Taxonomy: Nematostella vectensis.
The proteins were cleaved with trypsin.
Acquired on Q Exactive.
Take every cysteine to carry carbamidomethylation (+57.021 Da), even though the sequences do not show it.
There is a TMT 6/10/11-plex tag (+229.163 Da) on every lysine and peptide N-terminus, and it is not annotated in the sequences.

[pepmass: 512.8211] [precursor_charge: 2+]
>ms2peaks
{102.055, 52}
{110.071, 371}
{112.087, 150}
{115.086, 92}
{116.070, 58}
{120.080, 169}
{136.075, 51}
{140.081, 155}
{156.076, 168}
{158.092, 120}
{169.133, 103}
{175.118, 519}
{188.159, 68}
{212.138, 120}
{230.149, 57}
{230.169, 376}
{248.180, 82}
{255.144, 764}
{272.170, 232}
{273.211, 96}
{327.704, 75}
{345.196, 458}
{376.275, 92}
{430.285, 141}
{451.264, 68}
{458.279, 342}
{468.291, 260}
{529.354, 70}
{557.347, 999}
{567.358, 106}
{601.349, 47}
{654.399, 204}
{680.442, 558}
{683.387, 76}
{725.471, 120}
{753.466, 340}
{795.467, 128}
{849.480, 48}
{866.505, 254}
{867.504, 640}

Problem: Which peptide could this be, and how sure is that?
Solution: DIVPVPR
Assignment confidence: secure, 99%

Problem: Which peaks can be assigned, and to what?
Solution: 112.087: immonium R-17 | 158.092: y1-17 | 175.118: y1 | 230.169: cleaved tag | 255.144: y2-17 | 272.170: y2 | 345.196: b1 | 430.285: a2 | 451.264: y4-17 | 458.279: b2 | 468.291: y4 | 529.354: a3 | 557.347: b3 | 567.358: y5 | 654.399: b4 | 680.442: y6 | 725.471: a5 | 753.466: b5

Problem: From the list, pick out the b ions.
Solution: b1, b2, b3, b4 and b5.

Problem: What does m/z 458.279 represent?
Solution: m/z 458.279 is due to b2, that is, the first 2 residues (DI), charge 1+.

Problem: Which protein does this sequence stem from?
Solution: 15-oxoprostaglandin 13-reductase (NEMVEDRAFT_v1g82630, A7RIK0), residues 114 to 120.